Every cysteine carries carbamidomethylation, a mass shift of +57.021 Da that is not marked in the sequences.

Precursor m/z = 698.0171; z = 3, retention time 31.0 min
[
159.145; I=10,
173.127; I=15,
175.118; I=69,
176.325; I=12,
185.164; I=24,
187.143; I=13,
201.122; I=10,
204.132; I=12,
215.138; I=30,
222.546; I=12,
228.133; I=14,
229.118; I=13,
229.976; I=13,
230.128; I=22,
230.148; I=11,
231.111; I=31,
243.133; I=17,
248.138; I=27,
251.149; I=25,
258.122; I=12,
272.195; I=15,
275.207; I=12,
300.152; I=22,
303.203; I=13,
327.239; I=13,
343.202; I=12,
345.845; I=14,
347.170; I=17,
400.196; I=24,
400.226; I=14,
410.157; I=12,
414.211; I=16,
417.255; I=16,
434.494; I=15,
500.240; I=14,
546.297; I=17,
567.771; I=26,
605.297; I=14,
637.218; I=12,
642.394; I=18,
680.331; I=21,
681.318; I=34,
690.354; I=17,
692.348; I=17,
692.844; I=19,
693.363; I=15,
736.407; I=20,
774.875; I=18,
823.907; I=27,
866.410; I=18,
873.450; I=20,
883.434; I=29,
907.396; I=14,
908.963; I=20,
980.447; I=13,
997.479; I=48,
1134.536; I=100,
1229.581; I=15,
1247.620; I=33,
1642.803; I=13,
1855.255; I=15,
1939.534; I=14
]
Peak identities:
175.118  y1
417.255  y3
546.297  y4
693.363  y5
883.434  y6
997.479  y7
1134.536  y8
567.771  y8++
1247.620  y9
692.844  y10++
823.907  y12++
908.963  y14++
347.170  b3
400.226  y3-NH3
866.410  y6-NH3
980.447  y7-NH3
258.122  b2-H2O
690.354  b6-H2O
414.211  b7-H2O++
248.138  a2
692.348  parent-NH3+++
251.149  internal-HL
400.196  internal-VYH
Match: QFAVVYHLHNW[+3.9949]FENKR
Estimated probability: 90%
PTMs: oxidation to kynurenine on W11
Error: -6.9 ppm
Matched intensity: 50%
Cleavages seen: 12 of 15
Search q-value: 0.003
Residues the ladder does not order: Q1-F2, V5-Y6, N14-K15

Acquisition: This sample is of Flavobacterium johnsoniae UW101 origin. Recorded for this sample: strain: UW101; material: soluble fraction; extract: SDS-PAGE gel bands, trypsin digest. enzyme=trypsin. Data acquired on Orbitrap Fusion Lumos.